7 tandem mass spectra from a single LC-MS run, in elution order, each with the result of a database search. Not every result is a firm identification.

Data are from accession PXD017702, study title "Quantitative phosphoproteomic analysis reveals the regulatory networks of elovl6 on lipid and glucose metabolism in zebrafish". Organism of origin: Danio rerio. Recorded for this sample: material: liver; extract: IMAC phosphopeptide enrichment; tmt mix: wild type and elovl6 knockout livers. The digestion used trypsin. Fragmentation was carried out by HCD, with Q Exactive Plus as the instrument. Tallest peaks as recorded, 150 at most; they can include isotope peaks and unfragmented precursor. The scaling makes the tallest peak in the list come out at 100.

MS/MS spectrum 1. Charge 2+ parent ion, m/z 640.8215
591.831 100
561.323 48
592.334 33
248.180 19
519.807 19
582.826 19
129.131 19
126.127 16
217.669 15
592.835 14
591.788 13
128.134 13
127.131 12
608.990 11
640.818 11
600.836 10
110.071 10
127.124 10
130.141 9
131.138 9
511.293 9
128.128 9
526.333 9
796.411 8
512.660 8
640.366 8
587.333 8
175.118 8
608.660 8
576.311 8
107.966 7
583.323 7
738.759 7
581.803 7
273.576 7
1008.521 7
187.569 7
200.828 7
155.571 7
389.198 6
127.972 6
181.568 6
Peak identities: no ion series assigned
Potential peptides: no reliable match

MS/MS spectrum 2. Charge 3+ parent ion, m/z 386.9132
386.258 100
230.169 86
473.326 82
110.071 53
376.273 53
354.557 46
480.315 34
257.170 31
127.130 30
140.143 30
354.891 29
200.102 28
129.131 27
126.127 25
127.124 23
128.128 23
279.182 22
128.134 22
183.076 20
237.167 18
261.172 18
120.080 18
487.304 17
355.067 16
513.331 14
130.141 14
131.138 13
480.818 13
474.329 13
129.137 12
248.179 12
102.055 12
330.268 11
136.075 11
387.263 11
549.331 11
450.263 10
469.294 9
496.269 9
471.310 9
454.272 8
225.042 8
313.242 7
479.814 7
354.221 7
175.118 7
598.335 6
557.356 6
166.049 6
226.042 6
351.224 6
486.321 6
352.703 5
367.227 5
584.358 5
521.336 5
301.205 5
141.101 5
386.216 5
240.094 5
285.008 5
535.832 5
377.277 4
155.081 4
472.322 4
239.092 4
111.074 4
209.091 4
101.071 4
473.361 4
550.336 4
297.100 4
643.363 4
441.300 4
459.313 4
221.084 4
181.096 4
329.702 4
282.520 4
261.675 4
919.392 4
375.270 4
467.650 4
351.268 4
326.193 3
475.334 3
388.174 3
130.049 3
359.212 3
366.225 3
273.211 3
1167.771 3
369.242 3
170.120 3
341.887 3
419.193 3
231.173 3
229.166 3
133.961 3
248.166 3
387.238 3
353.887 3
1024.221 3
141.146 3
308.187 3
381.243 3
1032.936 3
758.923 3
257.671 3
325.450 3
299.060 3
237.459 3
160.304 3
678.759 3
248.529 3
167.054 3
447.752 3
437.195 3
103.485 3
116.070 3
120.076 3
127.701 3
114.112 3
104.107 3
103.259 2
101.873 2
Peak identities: no ion series assigned
Potential peptides: none found

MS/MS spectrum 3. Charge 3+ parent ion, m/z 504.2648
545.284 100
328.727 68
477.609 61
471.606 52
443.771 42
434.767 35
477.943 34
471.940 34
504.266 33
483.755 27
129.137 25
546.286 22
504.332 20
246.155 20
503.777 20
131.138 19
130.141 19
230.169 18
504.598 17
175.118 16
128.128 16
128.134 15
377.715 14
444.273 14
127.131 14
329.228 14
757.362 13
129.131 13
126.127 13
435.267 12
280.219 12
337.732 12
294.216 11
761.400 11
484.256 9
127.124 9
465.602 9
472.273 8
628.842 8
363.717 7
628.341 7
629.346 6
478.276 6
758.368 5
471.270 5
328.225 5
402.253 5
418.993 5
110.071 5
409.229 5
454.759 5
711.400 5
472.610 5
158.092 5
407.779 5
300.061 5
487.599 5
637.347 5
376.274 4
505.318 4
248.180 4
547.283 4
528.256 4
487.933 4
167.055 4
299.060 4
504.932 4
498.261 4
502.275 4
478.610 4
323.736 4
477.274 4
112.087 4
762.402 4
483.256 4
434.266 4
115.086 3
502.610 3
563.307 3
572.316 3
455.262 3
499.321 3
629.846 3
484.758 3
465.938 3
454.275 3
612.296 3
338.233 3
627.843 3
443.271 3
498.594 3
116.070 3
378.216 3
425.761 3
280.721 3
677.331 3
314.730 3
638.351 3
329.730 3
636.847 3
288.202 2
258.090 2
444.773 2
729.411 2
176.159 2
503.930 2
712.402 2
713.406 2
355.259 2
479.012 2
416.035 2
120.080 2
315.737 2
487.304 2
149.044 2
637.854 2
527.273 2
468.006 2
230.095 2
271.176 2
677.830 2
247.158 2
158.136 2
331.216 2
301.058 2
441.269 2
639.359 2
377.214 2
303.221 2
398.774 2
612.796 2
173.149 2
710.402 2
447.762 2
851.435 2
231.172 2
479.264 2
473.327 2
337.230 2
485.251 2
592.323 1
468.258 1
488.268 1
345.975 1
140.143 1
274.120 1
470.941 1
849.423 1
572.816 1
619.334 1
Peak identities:
175.118 y1 +R
288.202 y2 +L
545.284 y4 +PC[+57.0215]
757.362 y6 +PD
294.216 b1++ +[+229.1629]-K[+229.1629]
377.715 b2++ +S[+79.9663]
483.755 b4++ +PD
612.296 b6++ +PC[+57.0215]
158.092 y1-NH3
271.176 y2-NH3
527.273 y4-H2O
528.256 y4-NH3
328.727 b2-H3PO4++
434.767 b4-H3PO4++
563.307 b6-H3PO4++
471.606 parent-H3PO4+++
498.261 parent-H2O+++
504.266 parent+++
230.095 internal-PC[+57.0215]-CO
258.090 internal-PC[+57.0215]
274.120 internal-C[+57.0215]L
112.087 Imm-R-NH3
230.169 whole tag
126.127 reporter
127.124 reporter
127.131 reporter
128.128 reporter
128.134 reporter
129.131 reporter
129.137 reporter
130.141 reporter
131.138 reporter
231.172 whole tag 13C
329.228 b2-H3PO4++ 13C
329.730 b2-H3PO4++ 13C2
378.216 b2++ 13C
435.267 b4-H3PO4++ 13C
471.940 parent-H3PO4+++ 13C
472.273 parent-H3PO4+++ 13C2
472.610 parent-H3PO4+++ 13C3
484.256 b4++ 13C
484.758 b4++ 13C2
498.594 parent-H2O+++ 13C
504.598 parent+++ 13C
504.932 parent+++ 13C2
546.286 y4 13C
612.796 b6++ 13C
758.368 y6 13C
Potential peptides:
1. [+229.1629]-K[+229.1629]S[+79.9663]PDPC[+57.0215]LR (confidence 0.40)

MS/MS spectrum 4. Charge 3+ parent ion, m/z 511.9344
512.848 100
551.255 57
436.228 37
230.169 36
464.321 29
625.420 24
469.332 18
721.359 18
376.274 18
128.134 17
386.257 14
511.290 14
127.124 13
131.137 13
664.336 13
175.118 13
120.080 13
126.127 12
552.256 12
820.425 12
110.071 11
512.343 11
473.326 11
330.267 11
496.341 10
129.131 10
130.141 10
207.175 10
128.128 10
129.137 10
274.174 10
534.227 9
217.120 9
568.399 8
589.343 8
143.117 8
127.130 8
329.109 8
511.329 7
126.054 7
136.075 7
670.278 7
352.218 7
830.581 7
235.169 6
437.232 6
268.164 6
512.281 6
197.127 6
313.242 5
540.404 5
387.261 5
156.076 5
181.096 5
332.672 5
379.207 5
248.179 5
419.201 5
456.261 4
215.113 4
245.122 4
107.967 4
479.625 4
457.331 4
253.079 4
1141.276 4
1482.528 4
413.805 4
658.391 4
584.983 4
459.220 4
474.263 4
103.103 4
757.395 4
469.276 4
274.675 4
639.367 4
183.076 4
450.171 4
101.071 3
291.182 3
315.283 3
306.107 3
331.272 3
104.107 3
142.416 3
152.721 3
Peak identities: no ion series assigned
Potential peptides: no peptide assigned

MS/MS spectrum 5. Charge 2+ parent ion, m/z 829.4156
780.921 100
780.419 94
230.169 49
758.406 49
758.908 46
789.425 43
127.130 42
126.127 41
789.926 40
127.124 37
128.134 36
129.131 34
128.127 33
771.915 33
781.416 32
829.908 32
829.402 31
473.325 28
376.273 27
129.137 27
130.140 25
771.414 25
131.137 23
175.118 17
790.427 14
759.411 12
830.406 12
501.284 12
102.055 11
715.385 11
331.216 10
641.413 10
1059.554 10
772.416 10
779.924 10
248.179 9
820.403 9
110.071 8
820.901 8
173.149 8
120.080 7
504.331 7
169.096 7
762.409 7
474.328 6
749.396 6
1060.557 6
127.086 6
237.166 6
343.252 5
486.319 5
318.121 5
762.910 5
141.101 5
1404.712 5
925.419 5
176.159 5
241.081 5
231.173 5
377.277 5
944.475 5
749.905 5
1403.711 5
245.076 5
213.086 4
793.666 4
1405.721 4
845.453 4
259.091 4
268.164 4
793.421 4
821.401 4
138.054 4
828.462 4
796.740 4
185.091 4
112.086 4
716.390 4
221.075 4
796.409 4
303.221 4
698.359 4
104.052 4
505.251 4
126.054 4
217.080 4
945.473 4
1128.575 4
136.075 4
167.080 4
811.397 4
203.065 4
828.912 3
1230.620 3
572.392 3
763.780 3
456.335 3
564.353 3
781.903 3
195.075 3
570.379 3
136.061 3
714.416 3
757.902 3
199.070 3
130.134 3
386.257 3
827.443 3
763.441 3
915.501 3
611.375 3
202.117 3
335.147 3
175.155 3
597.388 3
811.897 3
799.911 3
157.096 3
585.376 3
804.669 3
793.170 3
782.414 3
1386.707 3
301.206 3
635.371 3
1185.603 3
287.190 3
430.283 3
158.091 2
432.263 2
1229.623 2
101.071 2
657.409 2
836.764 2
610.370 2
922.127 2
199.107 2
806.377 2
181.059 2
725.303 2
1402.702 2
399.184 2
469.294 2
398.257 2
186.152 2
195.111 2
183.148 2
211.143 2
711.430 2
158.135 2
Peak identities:
175.118 y1 +R
335.147 y2 +C[+57.0215]
505.251 y4 +GI
715.385 y6 +PI
915.501 y8 +SL
1059.554 y10 +GS
331.216 b1 +[+229.1629]-T
432.263 b2 +T
158.091 y1-NH3
318.121 y2-NH3
698.359 y6-NH3
1128.575 y11-H3PO4
1229.623 y12-H3PO4
501.284 b3-H3PO4
725.303 b5-H2O
845.453 b7-H3PO4
925.419 b7-H2O
303.221 a1
780.419 parent-H3PO4++
820.403 parent-H2O++
829.402 parent++
268.164 internal-PIG
112.086 Imm-R-NH3
230.169 whole tag
126.127 reporter
127.124 reporter
127.130 reporter
128.127 reporter
128.134 reporter
129.131 reporter
129.137 reporter
130.134 reporter
130.140 reporter
131.137 reporter
231.173 whole tag 13C
716.390 y6 13C
780.921 parent-H3PO4++ 13C
781.416 parent-H3PO4++ 13C2
820.901 parent-H2O++ 13C
821.401 parent-H2O++ 13C2
829.908 parent++ 13C
830.406 parent++ 13C2
1060.557 y10 13C
1230.620 y12-H3PO4 13C
Potential peptides:
1. [+229.1629]-TTS[+79.9663]GSSLPIGIC[+57.0215]R (confidence 0.90)
Mass error: +3.5 ppm | Share of listed intensity explained: 53% | Organism: Danio rerio

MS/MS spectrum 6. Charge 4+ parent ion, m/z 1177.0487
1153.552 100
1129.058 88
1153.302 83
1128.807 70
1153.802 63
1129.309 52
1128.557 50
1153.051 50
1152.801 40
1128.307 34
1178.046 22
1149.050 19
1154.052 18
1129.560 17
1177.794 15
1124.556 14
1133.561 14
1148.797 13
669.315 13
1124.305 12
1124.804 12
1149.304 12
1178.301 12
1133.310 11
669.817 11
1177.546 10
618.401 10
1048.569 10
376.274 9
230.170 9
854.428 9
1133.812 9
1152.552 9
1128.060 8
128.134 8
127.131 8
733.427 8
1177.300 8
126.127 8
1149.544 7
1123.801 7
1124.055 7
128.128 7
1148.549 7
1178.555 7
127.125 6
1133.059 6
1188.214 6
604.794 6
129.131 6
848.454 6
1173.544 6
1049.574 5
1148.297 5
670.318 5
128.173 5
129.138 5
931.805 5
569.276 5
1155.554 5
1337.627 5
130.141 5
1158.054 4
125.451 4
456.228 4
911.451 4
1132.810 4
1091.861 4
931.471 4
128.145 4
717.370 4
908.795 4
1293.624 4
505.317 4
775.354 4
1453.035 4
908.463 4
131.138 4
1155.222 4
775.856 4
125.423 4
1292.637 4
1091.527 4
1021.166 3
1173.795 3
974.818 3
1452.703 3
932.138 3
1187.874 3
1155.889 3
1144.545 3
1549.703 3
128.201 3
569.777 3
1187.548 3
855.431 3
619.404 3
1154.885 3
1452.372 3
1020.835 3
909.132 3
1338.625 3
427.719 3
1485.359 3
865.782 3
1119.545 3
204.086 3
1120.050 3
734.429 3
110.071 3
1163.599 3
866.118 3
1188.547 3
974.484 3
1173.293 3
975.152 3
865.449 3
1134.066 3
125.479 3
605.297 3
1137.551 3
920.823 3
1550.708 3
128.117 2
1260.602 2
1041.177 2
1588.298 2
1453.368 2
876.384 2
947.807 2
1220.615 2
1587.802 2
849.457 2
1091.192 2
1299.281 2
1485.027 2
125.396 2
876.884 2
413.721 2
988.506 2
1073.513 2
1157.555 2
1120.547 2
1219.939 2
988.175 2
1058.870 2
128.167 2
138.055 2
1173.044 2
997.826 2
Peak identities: no ion series assigned
Potential peptides: no confident match

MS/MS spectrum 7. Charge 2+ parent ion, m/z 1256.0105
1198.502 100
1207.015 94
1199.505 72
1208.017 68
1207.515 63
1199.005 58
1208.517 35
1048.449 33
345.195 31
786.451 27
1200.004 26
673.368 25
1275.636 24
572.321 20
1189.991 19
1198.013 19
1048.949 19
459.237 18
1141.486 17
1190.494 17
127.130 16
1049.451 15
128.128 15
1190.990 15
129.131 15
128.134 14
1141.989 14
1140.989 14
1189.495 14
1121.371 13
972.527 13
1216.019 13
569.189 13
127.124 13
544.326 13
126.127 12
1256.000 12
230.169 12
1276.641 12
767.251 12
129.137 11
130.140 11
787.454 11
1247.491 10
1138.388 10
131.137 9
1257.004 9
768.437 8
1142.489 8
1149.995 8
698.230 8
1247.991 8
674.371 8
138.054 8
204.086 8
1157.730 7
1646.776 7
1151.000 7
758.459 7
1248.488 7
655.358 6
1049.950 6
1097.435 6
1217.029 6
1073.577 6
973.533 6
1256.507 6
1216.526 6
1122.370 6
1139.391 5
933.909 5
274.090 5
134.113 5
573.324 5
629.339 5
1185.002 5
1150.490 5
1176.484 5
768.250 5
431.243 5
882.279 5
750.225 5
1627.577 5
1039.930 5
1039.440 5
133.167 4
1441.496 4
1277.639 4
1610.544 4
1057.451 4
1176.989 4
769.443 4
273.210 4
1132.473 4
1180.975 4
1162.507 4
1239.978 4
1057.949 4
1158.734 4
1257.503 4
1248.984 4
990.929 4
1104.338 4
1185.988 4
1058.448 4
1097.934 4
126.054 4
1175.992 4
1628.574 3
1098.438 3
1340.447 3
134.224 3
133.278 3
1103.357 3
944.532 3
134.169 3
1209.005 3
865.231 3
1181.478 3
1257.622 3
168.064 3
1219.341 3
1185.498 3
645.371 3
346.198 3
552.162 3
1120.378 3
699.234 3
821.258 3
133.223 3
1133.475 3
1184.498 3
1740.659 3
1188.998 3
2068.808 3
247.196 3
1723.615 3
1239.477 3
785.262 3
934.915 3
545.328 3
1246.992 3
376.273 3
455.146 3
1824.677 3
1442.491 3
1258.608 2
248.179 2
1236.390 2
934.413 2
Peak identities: no ion series assigned
Potential peptides: not identified